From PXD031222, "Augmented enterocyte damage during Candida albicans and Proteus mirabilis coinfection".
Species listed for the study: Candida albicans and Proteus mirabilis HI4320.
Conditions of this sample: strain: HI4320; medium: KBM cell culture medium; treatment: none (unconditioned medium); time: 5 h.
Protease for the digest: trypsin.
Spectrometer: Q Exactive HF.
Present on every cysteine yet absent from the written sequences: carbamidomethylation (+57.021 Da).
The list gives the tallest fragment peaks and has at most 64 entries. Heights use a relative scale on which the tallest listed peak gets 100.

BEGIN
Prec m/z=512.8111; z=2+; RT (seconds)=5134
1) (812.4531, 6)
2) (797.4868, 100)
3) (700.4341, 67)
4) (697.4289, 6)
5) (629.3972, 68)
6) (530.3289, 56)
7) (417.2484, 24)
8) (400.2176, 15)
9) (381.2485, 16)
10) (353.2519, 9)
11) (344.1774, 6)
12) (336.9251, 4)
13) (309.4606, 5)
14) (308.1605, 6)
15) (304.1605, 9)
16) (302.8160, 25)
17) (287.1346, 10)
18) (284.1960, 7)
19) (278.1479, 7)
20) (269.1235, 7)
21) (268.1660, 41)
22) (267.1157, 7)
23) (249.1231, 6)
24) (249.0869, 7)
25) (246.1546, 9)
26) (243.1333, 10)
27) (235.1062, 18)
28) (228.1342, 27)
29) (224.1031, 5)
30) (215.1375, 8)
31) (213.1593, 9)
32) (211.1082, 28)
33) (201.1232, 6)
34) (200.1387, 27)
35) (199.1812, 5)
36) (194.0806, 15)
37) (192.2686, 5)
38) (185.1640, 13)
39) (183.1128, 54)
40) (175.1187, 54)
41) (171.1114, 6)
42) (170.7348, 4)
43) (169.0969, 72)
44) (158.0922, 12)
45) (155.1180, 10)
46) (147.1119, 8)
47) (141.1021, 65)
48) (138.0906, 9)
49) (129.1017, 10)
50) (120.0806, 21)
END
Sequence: LNPAVLLER 99%
Chemical formula: C46H81N13O13; Calculated mass: 1023.6077 Da; Precursor error: -0.0 ppm; Explained intensity: 73%; Backbone bonds with an ion: 7 of 8; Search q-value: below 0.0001; Protein match: Biosynthetic arginine decarboxylase (speA, B4F1A4); Location: 591-599; Protein's organism: Proteus mirabilis
Peaks accounted for: 141.10 = int PA-CO, 158.09 = y1-NH3, 169.10 = int PA, 171.11 = int AV, 175.12 = y1, 185.16 = int VL-CO, 200.14 = a2, 211.11 = b2-NH3, 213.16 = int VL, 215.14 = int LE-CO, 228.13 = b2, 243.13 = int LE, 268.17 = int PAV, 284.20 = int AVL, 287.13 = y2-NH3, 304.16 = y2, 308.16 = b3-NH3, 381.25 = int PAVL, 400.22 = y3-NH3, 417.25 = y3, 530.33 = y4, 629.40 = y5, 700.43 = y6, 797.49 = y7